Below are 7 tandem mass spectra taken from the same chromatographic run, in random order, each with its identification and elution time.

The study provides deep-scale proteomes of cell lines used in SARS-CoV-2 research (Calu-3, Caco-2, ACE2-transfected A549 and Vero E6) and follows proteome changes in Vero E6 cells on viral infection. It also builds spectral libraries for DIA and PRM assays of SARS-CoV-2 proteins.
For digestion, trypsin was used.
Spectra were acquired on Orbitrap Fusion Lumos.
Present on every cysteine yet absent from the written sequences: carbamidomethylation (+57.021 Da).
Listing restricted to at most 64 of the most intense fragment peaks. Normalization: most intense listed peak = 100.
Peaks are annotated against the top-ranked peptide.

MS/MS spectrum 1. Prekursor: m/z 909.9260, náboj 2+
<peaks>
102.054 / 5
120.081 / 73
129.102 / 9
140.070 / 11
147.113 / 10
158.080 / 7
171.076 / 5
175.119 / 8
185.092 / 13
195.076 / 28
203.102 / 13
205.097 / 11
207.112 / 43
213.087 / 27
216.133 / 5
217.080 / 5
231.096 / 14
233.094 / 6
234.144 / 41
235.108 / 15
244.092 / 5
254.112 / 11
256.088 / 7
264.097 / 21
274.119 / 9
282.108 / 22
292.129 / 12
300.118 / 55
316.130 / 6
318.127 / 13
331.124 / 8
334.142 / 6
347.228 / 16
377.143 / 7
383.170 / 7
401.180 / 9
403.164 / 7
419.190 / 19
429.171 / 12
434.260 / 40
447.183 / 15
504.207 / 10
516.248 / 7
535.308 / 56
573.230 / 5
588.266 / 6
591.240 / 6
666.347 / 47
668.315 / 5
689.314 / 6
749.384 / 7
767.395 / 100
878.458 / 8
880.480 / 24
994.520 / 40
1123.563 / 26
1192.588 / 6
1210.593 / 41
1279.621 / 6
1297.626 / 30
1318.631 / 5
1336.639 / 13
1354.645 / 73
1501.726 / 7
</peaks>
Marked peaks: 147.11 -> y1 +K | 234.14 -> y2 +S | 347.23 -> y3 +L | 434.26 -> y4 +S | 535.31 -> y5 +T | 666.35 -> y6 +M | 767.40 -> y7 +T | 880.48 -> y8 +I | 994.52 -> y9 +N | 1123.56 -> y10 +E | 1210.59 -> y11 +S | 1297.63 -> y12 +S | 1354.65 -> y13 +G | 1501.73 -> y14 +F | 231.10 -> b2 +ET | 318.13 -> b3 +S | 129.10 -> y1-H2O | 216.13 -> y2-H2O | 749.38 -> y7-H2O | 1192.59 -> y11-H2O | 1279.62 -> y12-H2O | 1336.64 -> y13-H2O | 213.09 -> b2-H2O | 300.12 -> b3-H2O | 447.18 -> b4-H2O | 504.21 -> b5-H2O | 591.24 -> b6-H2O | 102.05 -> a1 | 203.10 -> a2 | 205.10 -> internal-FG | 207.11 -> internal-SF-CO | 217.08 -> internal-SE | 233.09 -> internal-TM | 235.11 -> internal-SF | 244.09 -> internal-EN | 274.12 -> internal-SFG-H2O | 292.13 -> internal-SFG | 316.13 -> internal-TMT-H2O | 331.12 -> internal-SEN | 334.14 -> internal-TMT | 120.08 -> imm. F
Match: ETSFGSSENITMTSLSK (99%)
RT: 10.7 min

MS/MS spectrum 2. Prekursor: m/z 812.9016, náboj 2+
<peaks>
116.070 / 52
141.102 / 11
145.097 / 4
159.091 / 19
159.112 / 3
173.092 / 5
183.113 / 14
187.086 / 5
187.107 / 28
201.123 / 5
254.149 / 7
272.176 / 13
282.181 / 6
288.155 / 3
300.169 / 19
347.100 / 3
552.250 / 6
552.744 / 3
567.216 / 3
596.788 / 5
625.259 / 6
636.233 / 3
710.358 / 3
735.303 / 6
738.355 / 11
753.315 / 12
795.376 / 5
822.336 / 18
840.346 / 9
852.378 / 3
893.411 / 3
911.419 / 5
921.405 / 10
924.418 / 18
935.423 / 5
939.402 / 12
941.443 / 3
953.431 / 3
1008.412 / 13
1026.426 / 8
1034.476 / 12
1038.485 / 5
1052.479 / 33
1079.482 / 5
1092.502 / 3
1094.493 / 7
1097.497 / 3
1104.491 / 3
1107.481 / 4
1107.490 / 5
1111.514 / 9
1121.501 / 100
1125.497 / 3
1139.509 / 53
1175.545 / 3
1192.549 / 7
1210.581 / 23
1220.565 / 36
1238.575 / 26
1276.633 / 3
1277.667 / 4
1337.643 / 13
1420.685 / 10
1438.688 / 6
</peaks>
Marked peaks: 116.07 -> y1 +P | 187.11 -> y2 +A | 288.16 -> y3 +T | 300.17 -> b2 +LW | 738.36 -> b6 | 795.38 -> b7 +G | 924.42 -> b8 +E | 1052.48 -> b9 +Q | 1139.51 -> b10 +S | 1238.58 -> b11 +V | 1337.64 -> b12 +V | 1438.69 -> b13 +T | 1121.50 -> b10-H2O | 1220.57 -> b11-H2O | 1420.69 -> b13-H2O | 272.18 -> a2 | 710.36 -> a6 | 1111.51 -> a10 | 1210.58 -> a11 | 145.10 -> internal-TA-CO | 173.09 -> internal-TA | 183.11 -> internal-VT-H2O | 201.12 -> internal-VT | 159.09 -> imm. W
Match: LWSVDHGEQSVVTAP (98%)
RT: 11.2 min

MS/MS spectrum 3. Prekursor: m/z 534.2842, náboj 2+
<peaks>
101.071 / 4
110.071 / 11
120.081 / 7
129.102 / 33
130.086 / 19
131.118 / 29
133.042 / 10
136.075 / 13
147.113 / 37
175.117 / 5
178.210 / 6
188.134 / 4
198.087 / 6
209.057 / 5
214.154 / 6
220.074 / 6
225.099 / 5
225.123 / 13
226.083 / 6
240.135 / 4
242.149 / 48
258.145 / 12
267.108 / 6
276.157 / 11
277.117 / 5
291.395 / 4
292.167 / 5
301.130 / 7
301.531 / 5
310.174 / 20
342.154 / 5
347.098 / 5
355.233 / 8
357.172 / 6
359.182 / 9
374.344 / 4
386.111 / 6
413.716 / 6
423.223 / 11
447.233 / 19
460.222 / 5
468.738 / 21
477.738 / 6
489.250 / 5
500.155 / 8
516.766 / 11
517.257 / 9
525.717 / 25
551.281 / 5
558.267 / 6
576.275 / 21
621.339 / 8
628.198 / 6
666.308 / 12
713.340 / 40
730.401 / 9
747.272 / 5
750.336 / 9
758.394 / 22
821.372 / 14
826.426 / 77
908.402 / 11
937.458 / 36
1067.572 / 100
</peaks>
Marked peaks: 147.11 -> y1 +K | 310.17 -> y2 +Y | 447.23 -> y3 +H | 576.28 -> y4 +E | 713.34 -> y5 +H | 357.17 -> y5^2 | 826.43 -> y6 +L | 413.72 -> y6^2 | 477.74 -> y7^2 +Q | 242.15 -> b2 +LQ | 355.23 -> b3 +L | 621.34 -> b5 +HE | 758.39 -> b6 +H | 129.10 -> y1-H2O | 130.09 -> y1-NH3 | 292.17 -> y2-H2O | 558.27 -> y4-H2O | 937.46 -> y7-NH3 | 468.74 -> y7-H2O^2 | 225.12 -> b2-NH3 | 214.15 -> a2 | 730.40 -> a6 | 267.11 -> internal-HE | 301.13 -> internal-HY | 101.07 -> imm. Q | 110.07 -> imm. H | 136.08 -> imm. Y
Match: LQLHEHYK (99%)
RT: 3.5 min

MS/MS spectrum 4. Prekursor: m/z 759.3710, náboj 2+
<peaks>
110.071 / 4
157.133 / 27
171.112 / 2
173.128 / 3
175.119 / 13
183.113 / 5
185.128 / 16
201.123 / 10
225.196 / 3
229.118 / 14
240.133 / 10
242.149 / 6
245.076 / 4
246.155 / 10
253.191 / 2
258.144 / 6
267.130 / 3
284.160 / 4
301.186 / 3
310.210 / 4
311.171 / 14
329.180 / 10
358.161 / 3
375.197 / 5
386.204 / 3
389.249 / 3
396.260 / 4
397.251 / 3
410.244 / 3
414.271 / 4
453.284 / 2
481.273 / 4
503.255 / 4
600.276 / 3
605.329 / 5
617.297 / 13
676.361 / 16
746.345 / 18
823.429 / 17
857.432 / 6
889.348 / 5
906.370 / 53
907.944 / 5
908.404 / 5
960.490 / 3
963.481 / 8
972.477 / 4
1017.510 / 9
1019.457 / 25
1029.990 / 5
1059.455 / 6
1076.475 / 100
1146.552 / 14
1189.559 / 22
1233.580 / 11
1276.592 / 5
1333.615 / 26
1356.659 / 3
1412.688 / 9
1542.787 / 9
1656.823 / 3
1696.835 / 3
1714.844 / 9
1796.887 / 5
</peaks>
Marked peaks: 175.12 -> y1 +R | 246.16 -> y2 +A | 375.20 -> y3 +E | 503.26 -> y4 +Q | 617.30 -> y5 +N | 746.35 -> y6 +E | 906.37 -> y7 +C | 1019.46 -> y8 +L | 1076.48 -> y9 +G | 1189.56 -> y10 +L | 1276.59 -> y11 +S | 1333.62 -> y12 +G | 185.13 -> b2 +AL | 242.15 -> b3 +G | 329.18 -> b4 +S | 600.28 -> y5-NH3 | 889.35 -> y7-NH3 | 1059.46 -> y9-NH3 | 311.17 -> b4-H2O | 481.27 -> b6-H2O | 157.13 -> a2 | 301.19 -> a4 | 171.11 -> internal-LG | 173.13 -> internal-SL-CO | 183.11 -> internal-SL-H2O | 201.12 -> internal-SL | 240.13 -> internal-LGS-H2O | 258.14 -> internal-LGS
Match: ALGSLGLCENQEAR (99%)
RT: 9.0 min

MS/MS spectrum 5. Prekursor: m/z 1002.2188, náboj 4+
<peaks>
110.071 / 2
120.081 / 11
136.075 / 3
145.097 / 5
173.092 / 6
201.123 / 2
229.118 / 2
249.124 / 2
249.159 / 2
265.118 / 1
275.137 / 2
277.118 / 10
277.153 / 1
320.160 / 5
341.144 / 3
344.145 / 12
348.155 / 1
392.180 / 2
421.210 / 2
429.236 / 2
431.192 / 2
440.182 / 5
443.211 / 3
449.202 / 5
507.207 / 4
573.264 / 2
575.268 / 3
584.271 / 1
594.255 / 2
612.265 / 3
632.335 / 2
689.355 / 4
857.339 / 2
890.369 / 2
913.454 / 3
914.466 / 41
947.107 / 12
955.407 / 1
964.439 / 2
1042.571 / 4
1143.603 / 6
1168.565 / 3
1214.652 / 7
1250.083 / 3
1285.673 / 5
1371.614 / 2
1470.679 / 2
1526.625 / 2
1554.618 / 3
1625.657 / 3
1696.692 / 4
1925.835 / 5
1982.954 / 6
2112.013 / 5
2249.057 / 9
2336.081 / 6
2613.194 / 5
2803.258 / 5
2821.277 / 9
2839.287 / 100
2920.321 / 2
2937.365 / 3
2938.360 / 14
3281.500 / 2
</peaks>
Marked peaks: 632.34 -> y6 | 689.36 -> y7 +G | 914.47 -> y9 +PQ | 1042.57 -> y10 +K | 1143.60 -> y11 +T | 1214.65 -> y12 +A | 1285.67 -> y13 +A | 429.24 -> y13^3 | 1982.95 -> y20 | 2112.01 -> y21 +E | 2249.06 -> y22 +H | 2336.08 -> y23 +S | 1250.08 -> y24^2 +Y | 2613.19 -> y25 +N | 1371.61 -> y26^2 +E | 2839.29 -> y27 +P | 947.11 -> y27^3 | 2938.36 -> y28 +V | 3281.50 -> y31 +DDI | 173.09 -> b2 +TA | 320.16 -> b3 +F | 449.20 -> b4 +E | 612.27 -> b5 +Y | 955.41 -> b8 +LDD | 2821.28 -> y27-H2O | 2920.32 -> y28-H2O | 431.19 -> b4-H2O | 594.26 -> b5-H2O | 145.10 -> a2 | 421.21 -> a4 | 584.27 -> a5 | 201.12 -> internal-LD-CO | 229.12 -> internal-LD | 249.12 -> internal-FE-CO | 249.16 -> internal-YL-CO | 277.12 -> internal-FE | 277.15 -> internal-YL | 341.14 -> internal-PEN | 344.15 -> internal-LDD | 348.16 -> internal-AFE | 392.18 -> internal-YLD | 440.18 -> internal-FEY | 443.21 -> internal-DDIV | 507.21 -> internal-YLDD | 110.07 -> imm. H | 120.08 -> imm. F | 136.08 -> imm. Y
Match: TAFEYLDDIVPENYSHENSQGSSHAATKPQGPATSTR (99%)
RT: 10.3 min

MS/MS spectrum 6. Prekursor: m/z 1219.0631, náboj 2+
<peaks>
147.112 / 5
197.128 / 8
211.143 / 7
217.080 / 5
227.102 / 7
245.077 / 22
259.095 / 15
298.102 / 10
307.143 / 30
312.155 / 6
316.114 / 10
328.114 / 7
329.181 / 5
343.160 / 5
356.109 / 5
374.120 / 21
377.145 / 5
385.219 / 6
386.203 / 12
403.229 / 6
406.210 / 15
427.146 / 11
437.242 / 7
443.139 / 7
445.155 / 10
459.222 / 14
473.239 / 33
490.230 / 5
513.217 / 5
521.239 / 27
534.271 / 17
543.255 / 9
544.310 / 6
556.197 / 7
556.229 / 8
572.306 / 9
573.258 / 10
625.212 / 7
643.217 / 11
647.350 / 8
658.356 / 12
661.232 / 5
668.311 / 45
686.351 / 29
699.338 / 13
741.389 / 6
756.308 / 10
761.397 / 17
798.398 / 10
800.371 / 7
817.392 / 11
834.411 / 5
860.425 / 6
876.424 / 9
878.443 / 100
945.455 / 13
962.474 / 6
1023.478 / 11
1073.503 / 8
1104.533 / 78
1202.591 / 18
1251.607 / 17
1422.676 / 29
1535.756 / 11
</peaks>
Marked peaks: 147.11 -> y1 +K | 307.14 -> y2 +C | 406.21 -> y3 +V | 521.24 -> y4 +D | 668.31 -> y5 +F | 878.44 -> y7 +PL | 1104.53 -> y9 +PE | 1251.61 -> y10 +F | 1422.68 -> y12 +GN | 1535.76 -> y13 +L | 316.11 -> b3 +EAD | 445.16 -> b4 +E | 661.23 -> b6 +ES | 860.43 -> y7-H2O | 298.10 -> b3-H2O | 427.15 -> b4-H2O | 556.20 -> b5-H2O | 643.22 -> b6-H2O | 756.31 -> b7-H2O | 211.14 -> internal-PL | 217.08 -> internal-ES | 227.10 -> internal-PE | 245.08 -> internal-DE | 329.18 -> internal-SLQ | 356.11 -> internal-DEE-H2O | 374.12 -> internal-DEE | 437.24 -> internal-PEPL | 473.24 -> internal-PLFD | 572.31 -> internal-PLFDV | 699.34 -> internal-PEPLFD
Match: EADEESLQLGNFPEPLFDVCK (99%)
RT: 16.4 min

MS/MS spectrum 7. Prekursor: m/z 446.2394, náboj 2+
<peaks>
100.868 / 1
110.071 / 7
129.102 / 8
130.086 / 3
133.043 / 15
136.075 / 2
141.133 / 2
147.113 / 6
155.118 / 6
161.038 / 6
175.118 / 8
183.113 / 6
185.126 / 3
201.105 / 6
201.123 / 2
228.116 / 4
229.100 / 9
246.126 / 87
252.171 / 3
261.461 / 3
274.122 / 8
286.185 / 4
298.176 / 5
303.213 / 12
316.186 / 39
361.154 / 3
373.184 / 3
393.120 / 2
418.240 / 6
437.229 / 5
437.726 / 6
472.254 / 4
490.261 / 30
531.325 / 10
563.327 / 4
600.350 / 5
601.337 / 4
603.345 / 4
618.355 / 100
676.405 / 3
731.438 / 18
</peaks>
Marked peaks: 147.11 -> y1 +K | 303.21 -> y2 +R | 418.24 -> y3 +D | 531.33 -> y4 +L | 618.36 -> y5 +S | 731.44 -> y6 +L | 274.12 -> b2 +CL | 361.15 -> b3 +S | 373.18 -> b6^2 +LDR | 129.10 -> y1-H2O | 130.09 -> y1-NH3 | 286.19 -> y2-NH3 | 600.35 -> y5-H2O | 133.04 -> a1 | 246.13 -> a2 | 437.23 -> prec-H2O^2 | 437.73 -> prec-NH3^2 | 183.11 -> internal-LS-H2O | 201.12 -> internal-LS | 472.25 -> internal-SLDR
Match: CLSLDRK (99%)
RT: 4.1 min